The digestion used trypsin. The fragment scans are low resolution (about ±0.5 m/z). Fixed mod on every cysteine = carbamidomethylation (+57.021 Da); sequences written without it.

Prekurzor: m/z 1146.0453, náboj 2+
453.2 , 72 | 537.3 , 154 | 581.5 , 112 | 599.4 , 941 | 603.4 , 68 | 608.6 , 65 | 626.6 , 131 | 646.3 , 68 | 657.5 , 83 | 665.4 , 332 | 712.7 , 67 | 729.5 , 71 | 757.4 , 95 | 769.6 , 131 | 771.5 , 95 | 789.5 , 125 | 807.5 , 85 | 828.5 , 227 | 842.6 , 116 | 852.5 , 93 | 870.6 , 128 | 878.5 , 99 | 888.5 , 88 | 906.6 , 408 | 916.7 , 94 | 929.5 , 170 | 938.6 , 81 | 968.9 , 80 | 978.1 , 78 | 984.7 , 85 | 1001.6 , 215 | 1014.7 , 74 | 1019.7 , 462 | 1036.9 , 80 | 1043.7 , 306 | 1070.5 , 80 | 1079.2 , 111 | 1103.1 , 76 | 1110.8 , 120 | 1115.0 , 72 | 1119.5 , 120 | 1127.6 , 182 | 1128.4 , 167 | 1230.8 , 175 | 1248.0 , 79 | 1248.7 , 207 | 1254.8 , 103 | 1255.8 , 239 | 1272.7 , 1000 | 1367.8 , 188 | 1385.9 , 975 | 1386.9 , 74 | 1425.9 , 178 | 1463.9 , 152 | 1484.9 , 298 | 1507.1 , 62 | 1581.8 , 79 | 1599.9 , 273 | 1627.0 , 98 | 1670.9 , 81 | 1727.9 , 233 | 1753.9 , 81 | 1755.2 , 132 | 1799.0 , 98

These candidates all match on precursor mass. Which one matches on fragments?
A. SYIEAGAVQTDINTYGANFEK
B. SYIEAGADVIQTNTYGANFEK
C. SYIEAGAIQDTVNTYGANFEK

It's B: SYIEAGADVIQTNTYGANFEK. How many b and y ions match? 14 for A, 20 for B and 14 for C.

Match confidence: 0.99
Matched peaks:
| m/z | ion |
|---|---|
| 537.3 | y4 |
| 608.6 | y5 |
| 665.4 | y6 |
| 828.5 | y7 |
| 929.5 | y8 |
| 1043.7 | y9 |
| 1272.7 | y11 |
| 1385.9 | y12 |
| 1484.9 | y13 |
| 1599.9 | y14 |
| 1670.9 | y15 |
| 1727.9 | y16 |
| 1799.0 | y17 |
| 807.5 | b8 |
| 906.6 | b9 |
| 1019.7 | b10 |
| 1248.7 | b12 |
| 1463.9 | b14 |
| 1627.0 | b15 |
| 1755.2 | b17 |
| 1127.6 | y10-NH3 |
| 1255.8 | y11-NH3 |
| 1367.8 | y12-H2O |
| 1581.8 | y14-H2O |
| 603.4 | b6-H2O |
| 789.5 | b8-H2O |
| 888.5 | b9-H2O |
| 1001.6 | b10-H2O |
| 1230.8 | b12-H2O |
| 878.5 | a9 |
| 1386.9 | y12 isotope |